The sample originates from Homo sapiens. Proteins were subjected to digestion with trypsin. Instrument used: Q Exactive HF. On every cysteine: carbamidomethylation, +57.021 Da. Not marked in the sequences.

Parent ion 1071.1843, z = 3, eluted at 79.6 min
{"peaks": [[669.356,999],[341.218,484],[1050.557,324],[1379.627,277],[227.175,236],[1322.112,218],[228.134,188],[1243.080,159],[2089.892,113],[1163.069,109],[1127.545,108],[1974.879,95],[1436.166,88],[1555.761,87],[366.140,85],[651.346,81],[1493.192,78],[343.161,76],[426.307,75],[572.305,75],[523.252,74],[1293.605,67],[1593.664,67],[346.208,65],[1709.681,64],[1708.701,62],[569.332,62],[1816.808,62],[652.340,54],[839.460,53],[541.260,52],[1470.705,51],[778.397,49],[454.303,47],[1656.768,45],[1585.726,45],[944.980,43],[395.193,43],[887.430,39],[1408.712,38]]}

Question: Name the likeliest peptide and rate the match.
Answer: LLNLDGTCADSYSFVFSRDPNGLPPEAQK, 0.99

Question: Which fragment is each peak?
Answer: 227.18 is b2, 228.13 is internal LN, 341.22 is b3, 343.16 is internal NLD, 346.21 is y3, 395.19 is internal PPEA, 426.31 is a4, 454.30 is b4, 523.25 is internal PPEAQ, 569.33 is b5, 572.31 is y5, 651.35 is y6-18, 669.36 is y6, 778.40 is y14(2+), 839.46 is y8, 887.43 is b8, 944.98 is y17(2+), 1050.56 is y10, 1127.55 is y20(2+), 1163.07 is y21(2+), 1243.08 is y22(2+), 1293.61 is y23(2+), 1322.11 is y24(2+), 1379.63 is y25(2+), 1408.71 is y13, 1436.17 is y26(2+), 1493.19 is y27(2+), 1656.77 is b15

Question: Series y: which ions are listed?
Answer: y3, y5, y6, y8, y10, y13, y14, y17, y20, y21, y22, y23, y24, y25, y26 and y27.

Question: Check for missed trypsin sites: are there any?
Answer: After R18; 1 in total.